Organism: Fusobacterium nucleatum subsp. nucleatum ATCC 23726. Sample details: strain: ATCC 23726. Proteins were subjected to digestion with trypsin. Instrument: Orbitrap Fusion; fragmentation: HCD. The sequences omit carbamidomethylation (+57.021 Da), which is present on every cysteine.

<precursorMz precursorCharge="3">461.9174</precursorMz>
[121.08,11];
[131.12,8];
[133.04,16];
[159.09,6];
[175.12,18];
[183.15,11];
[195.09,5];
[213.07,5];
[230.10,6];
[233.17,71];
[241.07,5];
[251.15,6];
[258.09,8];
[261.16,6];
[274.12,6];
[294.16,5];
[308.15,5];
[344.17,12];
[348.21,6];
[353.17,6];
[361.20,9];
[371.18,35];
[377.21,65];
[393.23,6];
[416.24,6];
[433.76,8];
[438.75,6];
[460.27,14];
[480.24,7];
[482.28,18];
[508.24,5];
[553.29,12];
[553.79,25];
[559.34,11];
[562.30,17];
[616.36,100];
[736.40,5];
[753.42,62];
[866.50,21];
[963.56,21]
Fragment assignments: 175.12 is y1 +R | 361.20 is y2 +W | 460.27 is y3 +V | 559.34 is y4 +V | 616.36 is y5 +G | 753.42 is y6 +H | 377.21 is y6^2 | 866.50 is y7 +L | 433.76 is y7^2 | 963.56 is y8 +P | 482.28 is y8^2 | 562.30 is y9^2 +C | 261.16 is b2 +FI | 344.17 is y2-NH3 | 736.40 is y6-NH3 | 553.79 is y9-NH3^2 | 233.17 is a2 | 195.09 is int(HG) | 230.10 is int(CP-CO) | 251.15 is int(LH) | 258.09 is int(CP) | 274.12 is int(IC) | 294.16 is int(HGV) | 348.21 is int(PLH) | 371.18 is int(ICP) | 393.23 is int(HGVV) | 508.24 is int(CPLH) | 133.04 is C(cam) immonium | 159.09 is W immonium
Leading candidate: FICPLHGVVWR, 0.99
Elemental formula: C66H98N18O13S; Precursor error: +1.6 ppm; Matched intensity: 88%; Backbone bonds with an ion: 9 of 10; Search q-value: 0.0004; Protein's organism: Fusobacterium nucleatum; Measured neutral mass: 1382.730 Da